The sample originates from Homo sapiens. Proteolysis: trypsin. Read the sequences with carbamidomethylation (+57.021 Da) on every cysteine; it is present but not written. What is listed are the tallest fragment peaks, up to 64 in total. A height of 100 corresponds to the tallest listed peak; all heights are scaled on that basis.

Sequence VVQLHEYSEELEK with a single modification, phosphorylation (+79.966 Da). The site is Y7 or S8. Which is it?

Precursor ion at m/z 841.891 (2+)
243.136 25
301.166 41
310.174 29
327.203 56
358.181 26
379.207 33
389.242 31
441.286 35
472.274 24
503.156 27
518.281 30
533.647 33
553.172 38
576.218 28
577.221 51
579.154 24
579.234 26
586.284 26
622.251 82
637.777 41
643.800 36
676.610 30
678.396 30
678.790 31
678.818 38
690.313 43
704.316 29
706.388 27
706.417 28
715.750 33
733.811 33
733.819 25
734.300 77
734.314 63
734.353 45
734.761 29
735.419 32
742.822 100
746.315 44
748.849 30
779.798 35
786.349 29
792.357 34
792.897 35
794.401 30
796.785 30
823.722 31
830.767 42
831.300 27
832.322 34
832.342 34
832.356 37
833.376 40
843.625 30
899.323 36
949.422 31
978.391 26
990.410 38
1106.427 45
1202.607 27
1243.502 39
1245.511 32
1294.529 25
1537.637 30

The site that agrees with y6 at 734.353 and b7 at 949.422 is Y7 and not S8. With the modification at Y7, the peptide reads VVQLHEY(+79.97)SEELEK.

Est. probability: 99%
Assignments: 389.242: y3 +LEK, 518.281: y4 +E, 734.353: y6 +SE, 1106.427: y8 +EY(+79.97), 1243.502: y9 +H, 622.251: y9(2+), 678.790: y10(2+) +L, 742.822: y11(2+) +Q, 792.357: y12(2+) +V, 327.203: b3 +VVQ, 706.388: b6 +LHE, 949.422: b7 +Y(+79.97), 1294.529: b10 +SEE, 704.316: b11(2+) +L, 733.811: y11-18(2+), 734.300: y11-17(2+), 310.174: b3-17, 678.396: a6, 792.897: precursor-98(2+), 833.376: precursor-17(2+), 379.207: int(QLH)